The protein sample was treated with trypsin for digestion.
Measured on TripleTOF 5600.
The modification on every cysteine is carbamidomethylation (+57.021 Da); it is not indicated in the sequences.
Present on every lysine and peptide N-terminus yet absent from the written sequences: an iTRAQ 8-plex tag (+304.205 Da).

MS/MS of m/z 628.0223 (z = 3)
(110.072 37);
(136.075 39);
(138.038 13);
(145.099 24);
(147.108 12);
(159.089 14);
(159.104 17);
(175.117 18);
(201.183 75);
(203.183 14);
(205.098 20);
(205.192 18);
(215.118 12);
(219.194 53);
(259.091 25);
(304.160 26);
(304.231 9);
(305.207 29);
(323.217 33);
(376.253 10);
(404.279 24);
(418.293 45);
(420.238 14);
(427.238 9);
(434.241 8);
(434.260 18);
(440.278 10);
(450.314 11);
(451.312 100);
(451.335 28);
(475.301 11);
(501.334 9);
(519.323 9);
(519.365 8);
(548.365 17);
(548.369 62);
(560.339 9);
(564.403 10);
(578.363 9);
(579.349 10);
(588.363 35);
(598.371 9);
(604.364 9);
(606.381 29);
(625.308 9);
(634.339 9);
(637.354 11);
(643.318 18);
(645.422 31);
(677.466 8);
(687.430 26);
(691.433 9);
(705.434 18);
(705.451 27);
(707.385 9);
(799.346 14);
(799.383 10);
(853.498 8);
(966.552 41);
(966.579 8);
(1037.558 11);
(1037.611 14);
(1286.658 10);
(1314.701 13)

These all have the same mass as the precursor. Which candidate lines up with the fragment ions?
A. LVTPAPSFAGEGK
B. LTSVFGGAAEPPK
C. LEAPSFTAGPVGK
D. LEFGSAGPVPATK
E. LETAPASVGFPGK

Option B, LTSVFGGAAEPPK. b and y ions matched: 2 for A, 9 for B, 2 for C, 2 for D and 2 for E.

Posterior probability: 99%
Fragment matches: y1 = 451.312, y2 = 548.369, b1 = 418.293, b7 = 966.552, b3-H2O = 588.363, y3(2+) = 323.217, y3 = 645.422, b3 = 606.381, b4 = 705.451, b4-H2O = 687.430, b8 = 1037.611, b2-H2O = 501.334